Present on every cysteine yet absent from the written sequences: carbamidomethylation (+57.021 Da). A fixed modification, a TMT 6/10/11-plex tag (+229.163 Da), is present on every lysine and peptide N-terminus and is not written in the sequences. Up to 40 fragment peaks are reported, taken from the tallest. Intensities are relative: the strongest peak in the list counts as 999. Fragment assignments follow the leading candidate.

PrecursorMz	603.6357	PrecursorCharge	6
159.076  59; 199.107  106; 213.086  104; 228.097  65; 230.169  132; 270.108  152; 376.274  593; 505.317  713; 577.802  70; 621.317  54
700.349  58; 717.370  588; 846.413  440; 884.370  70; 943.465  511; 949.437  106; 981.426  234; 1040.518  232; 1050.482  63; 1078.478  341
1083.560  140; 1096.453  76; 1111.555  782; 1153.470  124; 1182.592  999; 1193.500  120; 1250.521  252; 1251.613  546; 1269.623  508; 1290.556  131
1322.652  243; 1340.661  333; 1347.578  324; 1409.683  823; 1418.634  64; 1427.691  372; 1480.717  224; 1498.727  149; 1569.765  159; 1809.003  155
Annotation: 1182.592 -> b9 | 1409.683 -> b12-H2O | 1111.555 -> b8 | 505.317 -> y2 | 376.274 -> y1 | 717.370 -> b4 | 1251.613 -> b10-H2O | 943.465 -> b6 | 1269.623 -> b10 | 846.413 -> b5 | 1427.691 -> b12 | 1340.661 -> b11 | 1322.652 -> b11-H2O | 1040.518 -> b7 | 1480.717 -> b13-H2O | 1569.765 -> b14 | 270.108 -> int(PDG) | 1498.727 -> b13 | 1083.560 -> a8 | 230.169 -> cleaved tag | 213.086 -> int(PD) | 159.076 -> int(AS) | 700.349 -> b4-NH3
Top hit: RSEDEPPAASASAAPPPQRDEEEPDGVPEK
Estimated confidence: fairly confident
Modifications: only the fixed ones
Calculated mass: 3615.7695 Da
Matched intensity: 79%
Protein match: PRKC apoptosis WT1 regulator protein (PAWR, Q96IZ0)
Residues whose order the peaks leave open: R1-D4, P15-P28

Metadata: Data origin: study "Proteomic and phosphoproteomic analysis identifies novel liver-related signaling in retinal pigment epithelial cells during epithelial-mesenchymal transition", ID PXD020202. organism=Homo sapiens. Experimental condition: strain: hiPSC-derived retinal pigment epithelium (from IMR-90 fibroblast iPSCs); material: cells. Proteolysis: trypsin. Note that the instrument was Q Exactive. Note that fragments of known charge are reported as if singly charged.